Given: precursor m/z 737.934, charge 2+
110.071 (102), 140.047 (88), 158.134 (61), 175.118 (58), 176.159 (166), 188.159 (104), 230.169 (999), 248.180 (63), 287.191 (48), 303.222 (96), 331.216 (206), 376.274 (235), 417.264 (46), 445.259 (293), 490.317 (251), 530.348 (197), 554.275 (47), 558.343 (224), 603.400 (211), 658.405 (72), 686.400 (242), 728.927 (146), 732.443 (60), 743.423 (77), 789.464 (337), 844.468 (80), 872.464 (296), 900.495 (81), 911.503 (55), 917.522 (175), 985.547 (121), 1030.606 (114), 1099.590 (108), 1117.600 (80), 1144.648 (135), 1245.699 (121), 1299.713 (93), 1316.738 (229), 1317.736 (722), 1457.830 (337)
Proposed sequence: (tmt)-TNLQGEINK(tmt) (0.99)
Modified residues: a TMT 6/10/11-plex tag on the N-terminus and a TMT 6/10/11-plex tag on K9 | Formula: C58[13C]8H113N15[15N]2O20 | Theoretical neutral mass: 1473.8557 Da | Explained intensity: 67% | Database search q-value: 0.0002 | Protein: Ribosomal L1 domain-containing protein 1 (NEMVEDRAFT_v1g83837, A7RJT6) | Protein positions: 147-155 | Protein's organism: Nematostella vectensis | Precursor neutral mass: 1473.853 Da | Order not shown by the fragments: none
Peak labels: 230.169: whole tag | 303.222: a1 | 331.216: b1 | 376.274: y1 | 417.264: a2 | 445.259: b2 | 490.317: y2 | 530.348: a3 | 558.343: b3 | 603.400: y3 | 658.405: a4 | 686.400: b4 | 728.927: precursor-H2O++ | 732.443: y4 | 743.423: b5 | 789.464: y5 | 844.468: a6 | 872.464: b6 | 900.495: y6-NH3 | 917.522: y6 | 985.547: b7 | 1030.606: y7 | 1099.590: b8 | 1144.648: y8

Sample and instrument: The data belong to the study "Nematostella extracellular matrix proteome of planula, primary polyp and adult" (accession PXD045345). The sample was obtained from Nematostella vectensis. Experimental condition: material: decellularized mesoglea (extracellular matrix). The proteins had been digested by trypsin. The instrument was Q Exactive.